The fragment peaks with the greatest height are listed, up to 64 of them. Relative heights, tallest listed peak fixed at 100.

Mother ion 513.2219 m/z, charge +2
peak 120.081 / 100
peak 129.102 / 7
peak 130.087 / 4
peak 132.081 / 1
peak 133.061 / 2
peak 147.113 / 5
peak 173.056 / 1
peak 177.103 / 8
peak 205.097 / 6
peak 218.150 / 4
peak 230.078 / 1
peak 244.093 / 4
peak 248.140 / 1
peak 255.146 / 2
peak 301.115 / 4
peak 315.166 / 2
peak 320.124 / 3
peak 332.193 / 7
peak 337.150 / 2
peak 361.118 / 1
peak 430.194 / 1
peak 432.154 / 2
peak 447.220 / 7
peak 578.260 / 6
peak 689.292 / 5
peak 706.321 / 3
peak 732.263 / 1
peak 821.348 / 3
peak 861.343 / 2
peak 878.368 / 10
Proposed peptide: FGDQMDNAK
Reliability: 99%
Modifications: none | Formula: C42H64N12O16S | Theoretical neutral mass: 1024.4284 Da | Bonds covered: 8 of 8
Fragment annotation: 120.08 imm(F), 129.10 y1-H2O, 130.09 y1-NH3, 147.11 y1, 173.06 int(GD), 177.10 a2, 205.10 b2, 218.15 y2, 230.08 int(DN), 244.09 int(DQ), 301.12 int(GDQ), 315.17 y3-NH3, 320.12 b3, 332.19 y3, 361.12 int(MDN), 430.19 y4-NH3, 432.15 int(GDQM), 447.22 y4, 578.26 y5, 689.29 y6-NH3, 706.32 y6, 821.35 y7, 861.34 y8-NH3, 878.37 y8

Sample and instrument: The sample material stems from Homo sapiens. The sample: clinical group: histologically normal; time: adult; material: liver; extract: basic reversed-phase peptide fractionation; method: basic reversed-phase fractionation, LTQ Orbitrap Elite; fraction: 19. Fragmentation was carried out by HCD.